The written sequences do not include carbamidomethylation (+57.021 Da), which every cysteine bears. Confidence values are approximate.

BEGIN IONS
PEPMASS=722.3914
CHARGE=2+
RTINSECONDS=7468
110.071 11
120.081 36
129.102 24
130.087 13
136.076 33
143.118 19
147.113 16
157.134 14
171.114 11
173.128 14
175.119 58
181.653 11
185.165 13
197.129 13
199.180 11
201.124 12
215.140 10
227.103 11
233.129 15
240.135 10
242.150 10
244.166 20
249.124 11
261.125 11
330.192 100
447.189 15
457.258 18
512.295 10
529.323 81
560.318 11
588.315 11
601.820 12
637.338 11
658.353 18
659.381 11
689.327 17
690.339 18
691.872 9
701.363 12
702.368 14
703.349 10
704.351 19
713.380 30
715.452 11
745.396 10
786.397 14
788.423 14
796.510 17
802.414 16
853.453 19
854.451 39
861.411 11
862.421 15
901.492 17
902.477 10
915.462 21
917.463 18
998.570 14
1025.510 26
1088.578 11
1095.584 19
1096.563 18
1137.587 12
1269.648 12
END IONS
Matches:
  GLAGMSLGLDPTRR (90%)
Molecular formula: C60H106N20O19S
Monoisotopic mass: 1442.7664 Da
Explained intensity: 22%
Bonds covered: 4 of 13
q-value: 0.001
Protein's organism: Mycobacterium tuberculosis
Neutral mass: 1442.768 Da
Residues whose order the peaks leave open: G1-L2, G4-D10, P11-R13
Marked peaks:
- 143.118: a2
- 171.114: b2
- 175.119: y1
- 242.150: b3
- 512.295: y4-17
- 529.323: y4
- 601.820: y11^2
- 637.338: y12^2
- 713.380: parent-18^2
- 915.462: b10

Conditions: In terms of species, the sample is from Mycobacterium tuberculosis H37Rv. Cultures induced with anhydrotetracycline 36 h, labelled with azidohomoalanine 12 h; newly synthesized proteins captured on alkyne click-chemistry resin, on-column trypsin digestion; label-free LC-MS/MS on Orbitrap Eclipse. Protein digestion was performed with trypsin. The mass spectrometer used for acquisition was Orbitrap Eclipse.